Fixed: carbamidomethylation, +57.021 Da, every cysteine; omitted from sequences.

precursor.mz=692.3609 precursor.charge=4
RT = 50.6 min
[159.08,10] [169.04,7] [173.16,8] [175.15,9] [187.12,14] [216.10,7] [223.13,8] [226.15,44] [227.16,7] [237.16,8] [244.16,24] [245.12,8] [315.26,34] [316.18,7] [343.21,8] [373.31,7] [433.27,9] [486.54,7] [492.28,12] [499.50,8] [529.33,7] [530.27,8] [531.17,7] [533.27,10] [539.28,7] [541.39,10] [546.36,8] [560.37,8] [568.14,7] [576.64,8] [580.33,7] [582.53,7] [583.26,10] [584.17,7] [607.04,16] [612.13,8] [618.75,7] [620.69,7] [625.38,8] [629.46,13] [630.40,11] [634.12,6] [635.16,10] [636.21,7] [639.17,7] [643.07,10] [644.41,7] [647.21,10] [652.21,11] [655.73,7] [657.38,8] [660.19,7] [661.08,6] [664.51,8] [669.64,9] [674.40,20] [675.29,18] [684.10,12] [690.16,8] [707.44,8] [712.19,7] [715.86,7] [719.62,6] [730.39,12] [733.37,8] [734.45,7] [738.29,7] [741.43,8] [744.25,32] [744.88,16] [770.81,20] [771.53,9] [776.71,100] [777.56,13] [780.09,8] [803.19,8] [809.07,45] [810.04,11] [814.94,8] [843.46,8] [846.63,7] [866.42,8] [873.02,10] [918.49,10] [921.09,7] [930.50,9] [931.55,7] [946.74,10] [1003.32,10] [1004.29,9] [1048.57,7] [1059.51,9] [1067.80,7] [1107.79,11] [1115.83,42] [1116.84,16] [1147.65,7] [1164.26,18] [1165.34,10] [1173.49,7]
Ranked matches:
1. VSGVPPPQIFWKKENESLTHSTER: 99%
Mods: none | Theoretical neutral mass: 2765.4137 Da | Precursor error: +0.3 ppm | Share of listed intensity explained: 44% | Backbone bonds with an ion: 18 of 23 | Protein match: Palladin (Palld, Q9ET54) | Residues: 1282-1305 | Protein's organism: Mus musculus | Order not shown by the fragments: V1-S2, P7-Q8, K13-E14, S21-E23
Annotation: 159.08: imm. W | 175.15: y1 | 187.12: b2 | 216.10: a3 | 226.15: b3-H2O | 244.16: b3 | 315.26: y5++ or a4 | 343.21: b4 | 492.28: y4 | 530.27: y9++ | 629.46: y5 | 715.86: y12++ | 730.39: y6 | 744.25: y18+++ | 776.71: y19+++ | 780.09: y13++ | 809.07: y20+++ | 843.46: y7 | 873.02: y14++ | 930.50: y8 | 946.74: y15++ | 1003.32: y16++ | 1059.51: y9 | 1115.83: y18++ | 1164.26: y19++ | 1173.49: y10

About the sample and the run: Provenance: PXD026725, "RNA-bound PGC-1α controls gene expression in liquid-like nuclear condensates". Sample organism: Mus musculus. The digestion used trypsin. Expect fragment mass errors of up to 0.5 m/z.